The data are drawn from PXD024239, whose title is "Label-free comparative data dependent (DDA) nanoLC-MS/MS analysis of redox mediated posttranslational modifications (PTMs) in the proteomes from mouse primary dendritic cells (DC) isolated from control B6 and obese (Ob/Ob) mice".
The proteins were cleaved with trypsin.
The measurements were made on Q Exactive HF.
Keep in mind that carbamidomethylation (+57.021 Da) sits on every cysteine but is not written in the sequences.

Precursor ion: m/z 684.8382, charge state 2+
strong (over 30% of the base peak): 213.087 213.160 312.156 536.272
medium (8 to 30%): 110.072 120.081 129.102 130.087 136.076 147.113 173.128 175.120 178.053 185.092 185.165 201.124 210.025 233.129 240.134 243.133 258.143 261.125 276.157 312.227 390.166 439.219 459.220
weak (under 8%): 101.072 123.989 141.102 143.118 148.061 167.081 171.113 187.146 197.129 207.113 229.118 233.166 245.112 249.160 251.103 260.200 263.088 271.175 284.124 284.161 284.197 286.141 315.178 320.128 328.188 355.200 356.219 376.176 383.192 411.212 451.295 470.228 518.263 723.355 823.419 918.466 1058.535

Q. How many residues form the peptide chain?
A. Residues: 12.

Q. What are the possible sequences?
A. PDVAYSSIPYEK
Reliability: 99%

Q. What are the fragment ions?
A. [(147.113, "y1"), (276.157, "y2"), (439.219, "y3"), (536.272, "y4"), (823.419, "y7"), (213.087, "b2"), (312.156, "b3"), (383.192, "b4"), (129.102, "y1-H2O"), (130.087, "y1-NH3"), (258.143, "y2-H2O"), (518.263, "y4-H2O"), (185.092, "a2"), (284.161, "a3"), (355.200, "a4"), (143.118, "int VA-CO"), (171.113, "int VA"), (173.128, "int SI-CO"), (201.124, "int SI"), (233.129, "int PY-CO"), (251.103, "int YS"), (261.125, "int PY"), (286.141, "int DVA"), (390.166, "int PYE"), (136.076, "immonium Y")]